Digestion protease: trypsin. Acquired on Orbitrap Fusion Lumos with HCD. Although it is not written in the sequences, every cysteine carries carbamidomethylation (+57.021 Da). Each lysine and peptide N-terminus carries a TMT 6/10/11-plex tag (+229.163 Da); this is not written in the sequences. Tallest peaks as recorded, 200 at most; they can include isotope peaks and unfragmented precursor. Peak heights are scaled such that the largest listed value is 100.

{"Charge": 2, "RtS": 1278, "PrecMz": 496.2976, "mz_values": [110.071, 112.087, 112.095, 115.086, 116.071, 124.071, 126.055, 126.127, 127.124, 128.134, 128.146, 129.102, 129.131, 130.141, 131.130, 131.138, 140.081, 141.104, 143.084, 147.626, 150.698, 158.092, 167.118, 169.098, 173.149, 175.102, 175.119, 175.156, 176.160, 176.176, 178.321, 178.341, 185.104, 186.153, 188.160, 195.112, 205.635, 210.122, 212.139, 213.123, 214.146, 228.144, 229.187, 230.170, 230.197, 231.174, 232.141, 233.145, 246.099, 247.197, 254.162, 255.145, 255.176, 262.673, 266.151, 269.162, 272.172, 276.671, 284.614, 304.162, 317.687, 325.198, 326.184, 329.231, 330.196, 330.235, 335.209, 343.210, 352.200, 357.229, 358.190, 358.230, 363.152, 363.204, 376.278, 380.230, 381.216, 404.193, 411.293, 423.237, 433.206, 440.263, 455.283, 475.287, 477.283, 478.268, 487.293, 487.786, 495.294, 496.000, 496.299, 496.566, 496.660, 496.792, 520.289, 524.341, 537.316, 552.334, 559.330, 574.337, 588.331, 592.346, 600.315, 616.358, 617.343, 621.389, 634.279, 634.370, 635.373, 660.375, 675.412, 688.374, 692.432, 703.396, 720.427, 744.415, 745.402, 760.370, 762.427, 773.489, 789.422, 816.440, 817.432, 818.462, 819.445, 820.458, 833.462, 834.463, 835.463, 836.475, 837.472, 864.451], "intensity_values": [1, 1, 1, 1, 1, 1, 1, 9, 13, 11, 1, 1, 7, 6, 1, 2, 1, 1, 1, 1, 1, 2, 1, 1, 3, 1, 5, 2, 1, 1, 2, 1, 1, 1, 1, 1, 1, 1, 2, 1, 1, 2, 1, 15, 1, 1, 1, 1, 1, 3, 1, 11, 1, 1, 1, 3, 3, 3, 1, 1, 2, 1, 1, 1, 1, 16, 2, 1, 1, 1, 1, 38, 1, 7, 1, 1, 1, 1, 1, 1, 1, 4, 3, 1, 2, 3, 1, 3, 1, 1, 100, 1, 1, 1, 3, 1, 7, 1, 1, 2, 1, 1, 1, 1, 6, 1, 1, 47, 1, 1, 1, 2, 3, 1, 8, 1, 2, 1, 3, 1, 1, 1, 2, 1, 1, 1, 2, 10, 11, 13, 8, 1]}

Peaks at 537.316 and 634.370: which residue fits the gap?
Spacing 97.054 -> proline (P), residue mass 97.053.

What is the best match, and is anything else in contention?
QPPPAPR (prob. 99%)

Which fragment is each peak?
m/z 175.119: y1 +R
m/z 272.172: y2 +P
m/z 343.210: y3 +A
m/z 440.263: y4 +P
m/z 537.316: y5 +P
m/z 269.162: y5++
m/z 634.370: y6 +P
m/z 317.687: y6++
m/z 358.230: b1 +Q
m/z 455.283: b2 +P
m/z 552.334: b3 +P
m/z 720.427: b5 +PA
m/z 158.092: y1-NH3
m/z 254.162: y2-H2O
m/z 255.145: y2-NH3
m/z 325.198: y3-H2O
m/z 326.184: y3-NH3
m/z 423.237: y4-NH3
m/z 520.289: y5-NH3
m/z 617.343: y6-NH3
m/z 703.396: b5-NH3
m/z 330.235: a1
m/z 524.341: a3
m/z 692.432: a5
m/z 487.293: precursor-H2O++
m/z 487.786: precursor-NH3++
m/z 496.299: precursor++
m/z 141.104: int. PA-CO
m/z 167.118: int. PP-CO
m/z 169.098: int. PA
m/z 195.112: int. PP
m/z 266.151: int. PPA
m/z 363.204: int. PPPA
m/z 112.087: imm. R-NH3
m/z 230.170: cleaved tag
m/z 126.127: tag reporter
m/z 127.124: tag reporter
m/z 128.134: tag reporter
m/z 129.131: tag reporter
m/z 130.141: tag reporter
m/z 131.130: tag reporter
m/z 131.138: tag reporter
m/z 231.174: cleaved tag 13C
m/z 635.373: y6 13C